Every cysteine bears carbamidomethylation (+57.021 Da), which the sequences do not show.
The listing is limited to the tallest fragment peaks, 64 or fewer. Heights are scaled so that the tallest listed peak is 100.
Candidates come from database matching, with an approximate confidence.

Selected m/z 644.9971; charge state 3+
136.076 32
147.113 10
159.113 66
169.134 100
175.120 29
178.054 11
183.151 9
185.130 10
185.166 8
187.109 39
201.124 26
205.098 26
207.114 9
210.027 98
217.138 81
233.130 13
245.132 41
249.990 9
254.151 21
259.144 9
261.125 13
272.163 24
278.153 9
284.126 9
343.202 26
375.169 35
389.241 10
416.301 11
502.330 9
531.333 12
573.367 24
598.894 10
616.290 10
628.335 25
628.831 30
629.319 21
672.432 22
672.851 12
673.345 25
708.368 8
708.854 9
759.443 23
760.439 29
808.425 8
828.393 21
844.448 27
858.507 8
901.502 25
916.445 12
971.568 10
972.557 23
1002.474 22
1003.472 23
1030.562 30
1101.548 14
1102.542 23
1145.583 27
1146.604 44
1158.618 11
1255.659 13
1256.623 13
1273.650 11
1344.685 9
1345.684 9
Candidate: FGVPYNPGEANDVALLEK
Est. probability: 80%
Alternatives: FGVPYNPGEANDVALIEK, probability 10%
Observed mass: 1931.969 Da
Fragment annotation, taking the likeliest candidate: y_1 (147.113), y_3 (389.241), y_4 (502.330), y_5 (573.367), y_6 (672.432), y_8 (901.502), y_12 (1255.659), y_12(2+) (628.335), b_2 (205.098), Imm-Y (136.076), y_12(2+)+i (628.831)
Apparently also in the isolation window: LMASLAAQDGDVIDDKLR [z=3] - y_1 (175.120), b_2 (245.132), y_3 (416.301), y_6 (759.443), y_7 (858.507), y_9 (1030.562), y_10 (1145.583), y_11 (1273.650), y_12 (1344.685)

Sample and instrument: Peptides were generated by digestion with trypsin. Acquisition was done on Q Exactive.